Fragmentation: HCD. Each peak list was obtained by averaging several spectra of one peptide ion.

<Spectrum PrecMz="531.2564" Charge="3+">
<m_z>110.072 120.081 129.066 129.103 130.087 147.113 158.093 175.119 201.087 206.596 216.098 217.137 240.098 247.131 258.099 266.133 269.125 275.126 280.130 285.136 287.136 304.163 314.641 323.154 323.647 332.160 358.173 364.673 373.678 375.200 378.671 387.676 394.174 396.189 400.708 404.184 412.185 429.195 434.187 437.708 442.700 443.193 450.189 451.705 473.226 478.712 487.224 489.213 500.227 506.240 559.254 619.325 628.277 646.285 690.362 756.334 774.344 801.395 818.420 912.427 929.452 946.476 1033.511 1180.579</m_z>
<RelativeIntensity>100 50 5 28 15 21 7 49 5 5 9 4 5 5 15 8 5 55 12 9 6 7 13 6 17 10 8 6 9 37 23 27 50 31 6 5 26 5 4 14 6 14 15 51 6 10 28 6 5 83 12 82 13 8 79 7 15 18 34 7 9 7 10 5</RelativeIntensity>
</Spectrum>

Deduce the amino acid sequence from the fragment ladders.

Since the precursor at m/z 531.2564 has charge 3+, its neutral mass is 1590.747 Da.

y ladder as read from the C-terminus, with water plus a proton (19.018) as the base:
y1 175.119: +156.101 = R
y2 304.163: +129.044 = E
y3 375.200: +71.037 = A
y4 506.240: +131.040 = M
y5 619.325: +113.085 = L/I
y6 690.362: +71.037 = A
y7 818.420: +128.058 = Q
y8 946.476: +128.056 = Q
y9 1033.511: +87.035 = S
y10 1180.579: +147.068 = F
Step from the last y ion to MH+: 411.18 = a gap that this step does not resolve

Start at 1.007 (a proton) and follow the b series from the N-terminus:
b2 275.126: +274.119 = perhaps H + H
b3 412.185: +137.059 = H
b4 559.254: +147.069 = F
b5 646.285: +87.031 = S
b6 774.344: +128.059 = Q

Partial sequence: [274.119 Da]HFSQQALMAER. L = Leu or Ile.

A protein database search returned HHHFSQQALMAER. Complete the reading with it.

Gap 274.119 -> HH (274.118)
Calculated mass 1590.747 Da; observed 1590.747 Da.

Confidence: confident
Fragment matches: 110.072: immonium H, 506.240: y4, 619.325: y5, 690.362: y6, 275.126: b2, 451.705: b7^2, 120.081: immonium F, 394.174: b3-H2O, 175.119: y1, 375.200: y3, 818.420: y7, 487.224: b8^2, 387.676: b6^2, 412.185: b3, 378.671: b6-H2O^2, 801.395: y7-NH3, 323.647: b5^2, 774.344: b6, 443.193: b7-NH3^2, 628.277: b5-H2O, 314.641: b5-H2O^2, 559.254: b4, 280.130: b4^2, 478.712: b8-NH3^2, 1033.511: y9, 285.136: internal HF, 216.098: internal SQ, 929.452: y8-NH3, 358.173: y3-NH3, 646.285: b5, 304.163: y2, 158.093: y1-NH3, 946.476: y8, 756.334: b6-H2O, 442.700: b7-H2O^2, 489.213: y4-NH3, 287.136: y2-NH3, 400.708: y7-H2O^2, 201.087: internal AE, 500.227: internal HFSQ, 247.131: a2, 1180.579: y10, 206.596: b3^2